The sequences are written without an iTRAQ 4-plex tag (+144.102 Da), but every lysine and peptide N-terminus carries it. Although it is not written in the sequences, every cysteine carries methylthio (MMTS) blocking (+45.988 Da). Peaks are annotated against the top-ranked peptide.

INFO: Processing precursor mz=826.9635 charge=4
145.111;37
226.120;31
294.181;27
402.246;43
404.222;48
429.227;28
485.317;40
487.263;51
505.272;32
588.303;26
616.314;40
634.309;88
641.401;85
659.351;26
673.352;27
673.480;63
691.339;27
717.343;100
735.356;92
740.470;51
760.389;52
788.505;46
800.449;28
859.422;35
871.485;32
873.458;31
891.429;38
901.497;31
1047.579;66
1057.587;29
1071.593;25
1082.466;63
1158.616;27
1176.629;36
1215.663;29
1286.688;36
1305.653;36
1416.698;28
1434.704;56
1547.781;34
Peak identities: 402.246 y4, 588.303 y6, 901.497 y9, 1057.587 y11, 1158.616 y12, 1215.663 y13, 1286.688 y14, 485.317 b4, 641.401 b6, 740.470 b7
Putative IDs:
  IVAGVGVPQVTAISNVANALAGTGVSLIADGGIR | 90%
PTMs: only the fixed ones
Formula: C142[13C]3H250N41[15N]O45
Bond coverage: 10 of 33
Taxon: Acidithiobacillus ferrooxidans
Measured neutral mass: 3303.825 Da

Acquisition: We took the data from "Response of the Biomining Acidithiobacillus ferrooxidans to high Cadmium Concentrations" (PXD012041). Derived from Acidithiobacillus ferrooxidans ATCC 53993. Sample conditions: strain: ATCC 53993; material: cells; itraq mix: control (114), adapted to 100 mM CdSO4 (115), 60 min shock in 75 mM CdSO4 (116). Proteolytic enzyme: trypsin. Instrument: TripleTOF 5600.